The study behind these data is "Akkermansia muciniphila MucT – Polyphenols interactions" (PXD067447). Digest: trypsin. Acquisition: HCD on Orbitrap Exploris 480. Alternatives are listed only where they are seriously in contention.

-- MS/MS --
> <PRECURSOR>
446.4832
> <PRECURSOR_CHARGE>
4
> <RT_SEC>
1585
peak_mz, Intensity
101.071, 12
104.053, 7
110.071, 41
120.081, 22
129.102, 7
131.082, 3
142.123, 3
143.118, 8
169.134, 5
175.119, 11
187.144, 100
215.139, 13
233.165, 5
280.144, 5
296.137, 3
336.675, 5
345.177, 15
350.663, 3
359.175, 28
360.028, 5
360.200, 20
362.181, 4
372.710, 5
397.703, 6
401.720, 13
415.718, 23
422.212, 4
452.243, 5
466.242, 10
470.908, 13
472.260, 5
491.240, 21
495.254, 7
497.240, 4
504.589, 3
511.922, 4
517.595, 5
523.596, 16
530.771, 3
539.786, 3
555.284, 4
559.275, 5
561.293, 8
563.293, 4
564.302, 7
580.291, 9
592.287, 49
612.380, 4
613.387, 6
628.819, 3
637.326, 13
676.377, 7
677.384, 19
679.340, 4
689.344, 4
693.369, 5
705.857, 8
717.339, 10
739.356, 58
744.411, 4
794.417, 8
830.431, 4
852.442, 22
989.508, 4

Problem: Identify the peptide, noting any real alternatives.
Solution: {"TLGTHNGLHLFTMGQR": "near certain"}

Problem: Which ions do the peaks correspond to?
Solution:
175.119 y1
360.200 y3
491.240 y4
592.287 y5
739.356 y6
852.442 y7
989.508 y8
495.254 y8²⁺
637.326 y11²⁺
705.857 y12²⁺
470.908 y12³⁺
504.589 y13³⁺
523.596 y14³⁺
561.293 y15³⁺
215.139 b2
794.417 b8
466.242 b9²⁺
628.819 y11-NH3²⁺
187.144 a2
296.137 int GTH
422.212 int HNGL
101.071 immonium Q
104.053 immonium M
110.071 immonium H
120.081 immonium F

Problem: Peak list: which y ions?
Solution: y1, y3, y4, y5, y6, y7, y8, y11, y12, y13, y14 and y15.

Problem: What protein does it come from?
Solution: tRNA-specific 2-thiouridylase MnmA (mnmA, B2UPK4), residues 224 to 239.

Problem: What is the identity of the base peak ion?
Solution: What appears at m/z 187.144 is a2, namely the first 2 residues (TL), charge 1+, minus CO.